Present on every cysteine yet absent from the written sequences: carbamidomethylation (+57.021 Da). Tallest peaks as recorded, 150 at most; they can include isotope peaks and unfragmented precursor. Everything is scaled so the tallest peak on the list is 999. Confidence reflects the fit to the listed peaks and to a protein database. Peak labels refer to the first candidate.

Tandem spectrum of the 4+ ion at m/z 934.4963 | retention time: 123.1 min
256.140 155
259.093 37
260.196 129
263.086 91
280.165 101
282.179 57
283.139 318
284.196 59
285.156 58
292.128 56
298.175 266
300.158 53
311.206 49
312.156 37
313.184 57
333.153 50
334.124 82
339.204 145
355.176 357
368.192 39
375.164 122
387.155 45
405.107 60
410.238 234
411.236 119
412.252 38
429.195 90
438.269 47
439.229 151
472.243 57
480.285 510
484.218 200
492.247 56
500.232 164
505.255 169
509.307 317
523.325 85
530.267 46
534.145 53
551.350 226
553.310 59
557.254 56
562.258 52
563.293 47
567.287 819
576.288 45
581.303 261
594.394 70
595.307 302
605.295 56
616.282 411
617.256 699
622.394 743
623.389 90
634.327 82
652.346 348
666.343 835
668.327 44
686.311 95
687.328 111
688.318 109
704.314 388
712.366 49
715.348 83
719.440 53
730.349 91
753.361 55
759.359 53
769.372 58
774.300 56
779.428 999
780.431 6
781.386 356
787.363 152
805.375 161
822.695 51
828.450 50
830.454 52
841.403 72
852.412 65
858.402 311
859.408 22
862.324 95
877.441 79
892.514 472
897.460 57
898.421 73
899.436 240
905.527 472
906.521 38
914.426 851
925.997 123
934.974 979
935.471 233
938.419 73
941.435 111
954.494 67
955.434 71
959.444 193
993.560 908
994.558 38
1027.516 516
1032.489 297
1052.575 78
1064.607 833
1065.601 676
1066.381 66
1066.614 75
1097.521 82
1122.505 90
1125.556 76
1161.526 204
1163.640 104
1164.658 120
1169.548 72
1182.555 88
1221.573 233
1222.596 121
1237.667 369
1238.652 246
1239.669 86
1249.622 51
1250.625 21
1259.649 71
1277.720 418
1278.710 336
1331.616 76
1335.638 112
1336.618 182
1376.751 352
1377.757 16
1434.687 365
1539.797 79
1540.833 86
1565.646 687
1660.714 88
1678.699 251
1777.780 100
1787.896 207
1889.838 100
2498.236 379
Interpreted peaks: y2 (260.196), int. PIA (282.179), int. GQP (283.139), b3 (284.196), int. QGV (285.156), int. VNV (313.184), int. FGQ (333.153), int. LAGP (339.204), int. APW (355.176), b5 (438.269), int. PGQGV (439.229), y4 (480.285), int. QTYV (492.247), b6 (551.350), int. PGQGVQ (567.287), a7 (594.394), y5 (595.307), int. PWFGQ (616.282), b7 (622.394), y6 (666.343), b8 (719.440), y7 (779.428), y7+i (780.431), y8 (892.514), b9 (905.527), y9 (993.560), y9+i (994.558), b10 (1052.575), y10 (1064.607), b12 (1237.667), y12 (1277.720), y13 (1376.751), y13+i (1377.757)
Candidate peptides:
1) VLAGPIAPWFGQPGQGVQYQTYVNVATLIADGYLK 90%
Formula: C176H264N42O48
Precursor error: +1.4 ppm
Share of listed intensity explained: 38%
Protein match: TNT domain-containing protein (SMACR_01206, A0A8S8ZUK3)
Taxon: Sordaria macrospora
Observed mass: 3733.956 Da
Order taken from the database: V1-A3, G4-P5, G11-Q12, P13-Y22, N24-V25, G32-Y33, L34-K35

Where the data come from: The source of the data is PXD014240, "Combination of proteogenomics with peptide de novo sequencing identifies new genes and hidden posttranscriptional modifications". Taxon: Sordaria macrospora. The sample: strain: R19027 (wild type); genotype: wild type; genome: PRJNA391581; material: mycelium; time: 7 days; medium: BMM liquid medium; method: trypsin digestion, pH 8. Cleaved with trypsin.